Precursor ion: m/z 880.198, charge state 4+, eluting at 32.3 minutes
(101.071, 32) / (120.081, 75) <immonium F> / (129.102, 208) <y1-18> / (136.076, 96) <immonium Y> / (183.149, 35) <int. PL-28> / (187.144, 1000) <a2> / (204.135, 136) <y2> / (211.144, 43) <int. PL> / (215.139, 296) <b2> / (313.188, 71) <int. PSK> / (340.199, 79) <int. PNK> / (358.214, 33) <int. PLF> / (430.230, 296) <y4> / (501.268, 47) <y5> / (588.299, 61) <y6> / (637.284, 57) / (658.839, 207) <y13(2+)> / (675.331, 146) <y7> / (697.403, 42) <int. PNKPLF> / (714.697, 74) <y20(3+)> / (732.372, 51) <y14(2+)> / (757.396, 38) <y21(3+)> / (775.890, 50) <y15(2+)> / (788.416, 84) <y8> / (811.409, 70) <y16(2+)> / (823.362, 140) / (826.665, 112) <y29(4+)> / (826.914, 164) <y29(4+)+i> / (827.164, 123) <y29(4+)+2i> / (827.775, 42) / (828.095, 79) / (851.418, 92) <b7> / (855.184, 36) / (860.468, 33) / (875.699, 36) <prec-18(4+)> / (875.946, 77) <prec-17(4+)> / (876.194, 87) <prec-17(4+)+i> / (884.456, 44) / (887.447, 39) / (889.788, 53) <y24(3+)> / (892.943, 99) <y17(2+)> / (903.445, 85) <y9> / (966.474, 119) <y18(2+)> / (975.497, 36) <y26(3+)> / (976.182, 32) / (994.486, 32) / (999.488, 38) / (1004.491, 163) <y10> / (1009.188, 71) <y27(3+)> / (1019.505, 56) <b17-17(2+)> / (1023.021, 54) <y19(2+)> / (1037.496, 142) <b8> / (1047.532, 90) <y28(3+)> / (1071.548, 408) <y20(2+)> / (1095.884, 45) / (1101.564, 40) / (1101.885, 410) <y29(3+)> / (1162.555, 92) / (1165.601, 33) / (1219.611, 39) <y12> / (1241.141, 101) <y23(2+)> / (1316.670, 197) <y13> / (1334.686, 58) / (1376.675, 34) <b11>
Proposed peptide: TIYDTKEWPNKPLFYASFPSKTDISSAPEGK
Confidence: high, 99%
Modified residues: none
Molecular formula: C163H241N37O50
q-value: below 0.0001
Organism: Cellulophaga lytica
Measured neutral mass: 3516.763 Da

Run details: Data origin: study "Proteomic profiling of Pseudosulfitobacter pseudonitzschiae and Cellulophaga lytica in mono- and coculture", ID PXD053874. The study's record names Cellulophaga lytica and Pseudosulfitobacter pseudonitzschiae. Sample details: material: cells from agar colonies; medium: RMAR agar (1.2% agar). For digestion, trypsin was used. Setup: Orbitrap Exploris 480, HCD.